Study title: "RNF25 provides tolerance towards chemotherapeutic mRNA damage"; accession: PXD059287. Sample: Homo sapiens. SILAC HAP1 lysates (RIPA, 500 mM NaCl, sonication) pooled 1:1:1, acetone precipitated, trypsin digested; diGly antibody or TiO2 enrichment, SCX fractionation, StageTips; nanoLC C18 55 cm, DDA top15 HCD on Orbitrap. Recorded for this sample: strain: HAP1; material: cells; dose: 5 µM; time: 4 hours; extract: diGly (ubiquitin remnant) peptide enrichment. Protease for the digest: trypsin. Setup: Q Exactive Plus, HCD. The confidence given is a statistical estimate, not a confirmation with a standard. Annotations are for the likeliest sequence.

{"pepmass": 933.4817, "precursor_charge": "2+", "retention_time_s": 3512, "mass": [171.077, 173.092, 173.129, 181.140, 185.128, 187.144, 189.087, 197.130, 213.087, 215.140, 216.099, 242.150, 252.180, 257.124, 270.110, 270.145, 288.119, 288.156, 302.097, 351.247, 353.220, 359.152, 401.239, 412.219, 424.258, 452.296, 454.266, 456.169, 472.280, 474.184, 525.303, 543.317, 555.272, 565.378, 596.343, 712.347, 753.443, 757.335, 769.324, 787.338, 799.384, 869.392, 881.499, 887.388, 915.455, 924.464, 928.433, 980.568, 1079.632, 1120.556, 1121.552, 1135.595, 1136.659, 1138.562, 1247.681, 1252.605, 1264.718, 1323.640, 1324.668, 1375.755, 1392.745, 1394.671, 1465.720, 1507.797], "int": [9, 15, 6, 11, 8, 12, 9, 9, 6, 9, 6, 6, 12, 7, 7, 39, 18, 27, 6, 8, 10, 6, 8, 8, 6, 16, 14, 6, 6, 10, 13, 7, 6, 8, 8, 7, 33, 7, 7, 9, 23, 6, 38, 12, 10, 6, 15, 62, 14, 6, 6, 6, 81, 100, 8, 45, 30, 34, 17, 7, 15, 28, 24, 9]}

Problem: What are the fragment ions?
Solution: 181.14 is y1 | 351.25 is y3 | 452.30 is y4 | 565.38 is y5 | 753.44 is y7 | 881.50 is y8 | 980.57 is y9 | 1079.63 is y10 | 1136.66 is y11 | 1264.72 is y12 | 1507.80 is y14 | 173.09 is b2 | 288.12 is b3 | 359.15 is b4 | 474.18 is b5 | 1247.68 is y12-NH3 | 1375.76 is y13-NH3 | 270.11 is b3-H2O | 456.17 is b5-H2O | 924.46 is precursor-H2O 2+ | 187.14 is int(IT-CO) | 197.13 is int(IT-H2O) | 215.14 is int(IT) | 257.12 is int(QQ) | 302.10 is int(DAD)

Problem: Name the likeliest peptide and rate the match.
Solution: TADADQQGVVQGMITGIR[Label:13C(6)]
Reliability: 99%

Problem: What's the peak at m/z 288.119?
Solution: m/z 288.119 is assigned as b3, that is, the first 3 residues (TAD), charge 1+.

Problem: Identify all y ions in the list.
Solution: y1, y3, y4, y5, y7, y8, y9, y10, y11, y12 and y14.